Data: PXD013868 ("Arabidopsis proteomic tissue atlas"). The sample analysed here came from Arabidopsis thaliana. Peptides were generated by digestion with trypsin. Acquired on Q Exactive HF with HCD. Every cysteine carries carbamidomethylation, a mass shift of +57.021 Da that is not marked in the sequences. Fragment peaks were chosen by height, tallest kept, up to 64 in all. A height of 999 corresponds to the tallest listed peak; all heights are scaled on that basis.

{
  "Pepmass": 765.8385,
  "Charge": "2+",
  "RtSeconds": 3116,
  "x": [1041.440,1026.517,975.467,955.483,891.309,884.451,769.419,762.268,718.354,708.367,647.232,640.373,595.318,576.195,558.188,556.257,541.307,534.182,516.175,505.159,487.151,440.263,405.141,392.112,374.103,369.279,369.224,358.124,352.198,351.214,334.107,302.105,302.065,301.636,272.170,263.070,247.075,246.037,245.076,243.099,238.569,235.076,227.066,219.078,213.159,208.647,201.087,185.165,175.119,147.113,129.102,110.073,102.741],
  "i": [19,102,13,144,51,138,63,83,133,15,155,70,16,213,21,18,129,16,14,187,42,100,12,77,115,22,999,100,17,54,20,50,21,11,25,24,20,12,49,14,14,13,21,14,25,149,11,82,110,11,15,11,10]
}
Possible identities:
* (+42.01)-AEDM(+15.99)AADEVTAPPR [almost certain]
Molecular formula: C62H99N17O26S; Monoisotopic mass: 1529.6668 Da; Protein's organism: Arabidopsis thaliana; Neutral mass: 1529.662 Da
Matched peaks:
y1 175.119
M(+15.99)A internal 219.078
ED-H2O internal 227.066
DM(+15.99)-CO internal 235.076
b2 243.099
ED internal 245.076
DM(+15.99) internal 263.070
y2 272.170
DM(+15.99)A internal 334.107
y3-H2O 351.214
y3-NH3 352.198
b3 358.124
y3 369.224
EDM(+15.99)-H2O internal 374.103
EDM(+15.99) internal 392.112
DM(+15.99)AA internal 405.141
y4 440.263
b4-H2O 487.151
b4 505.159
y5 541.307
b5-H2O 558.188
b5 576.195
y6 640.373
b6 647.232
b7 762.268
y7 769.419
y8 884.451
b8 891.309
y9 955.483
y10 1026.517